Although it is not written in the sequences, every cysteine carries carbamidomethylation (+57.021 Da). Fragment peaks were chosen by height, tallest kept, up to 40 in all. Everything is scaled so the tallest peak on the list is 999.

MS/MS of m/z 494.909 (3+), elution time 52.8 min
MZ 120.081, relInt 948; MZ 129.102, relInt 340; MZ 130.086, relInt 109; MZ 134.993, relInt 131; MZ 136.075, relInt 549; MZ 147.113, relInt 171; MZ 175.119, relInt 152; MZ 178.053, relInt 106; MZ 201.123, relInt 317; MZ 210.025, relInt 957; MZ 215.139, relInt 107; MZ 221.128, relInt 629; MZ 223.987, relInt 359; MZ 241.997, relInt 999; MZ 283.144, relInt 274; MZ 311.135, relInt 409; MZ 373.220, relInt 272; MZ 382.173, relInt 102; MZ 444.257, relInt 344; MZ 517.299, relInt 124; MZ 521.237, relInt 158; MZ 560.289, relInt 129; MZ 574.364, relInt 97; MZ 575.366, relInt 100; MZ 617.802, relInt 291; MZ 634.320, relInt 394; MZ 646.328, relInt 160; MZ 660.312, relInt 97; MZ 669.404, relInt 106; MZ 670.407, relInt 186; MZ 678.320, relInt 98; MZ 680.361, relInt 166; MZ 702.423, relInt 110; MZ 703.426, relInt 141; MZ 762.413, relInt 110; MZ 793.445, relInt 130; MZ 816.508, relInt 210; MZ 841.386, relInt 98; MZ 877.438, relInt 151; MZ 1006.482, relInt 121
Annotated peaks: {"147.113": "y1 +K", "634.320": "y5", "762.413": "y6 +K", "877.438": "y7 +D", "1006.482": "y8 +E", "560.289": "y9(2+) +L", "617.802": "y10(2+) +D", "129.102": "y1-H2O", "130.086": "y1-NH3", "221.128": "a2", "120.081": "imm F"}
Interpretation: TFDLEDKPDQFK
Conf.: high, 99%
Other candidates: n/a
PTMs: none; Elemental formula: C67H99N15O23; Calculated mass: 1481.7038 Da; Intensity explained: 32%; Cleavages seen: 7 of 11; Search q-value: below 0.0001; Organism: Pisum sativum

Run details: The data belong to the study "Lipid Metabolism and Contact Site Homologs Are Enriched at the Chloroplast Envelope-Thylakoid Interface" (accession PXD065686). Species sampled: Lathyrus oleraceus. Sample conditions: material: chloroplast membrane fraction; extract: sucrose gradient membrane fraction, in-gel tryptic digest. Digestion was done with trypsin. The instrument in this experiment was Orbitrap Eclipse.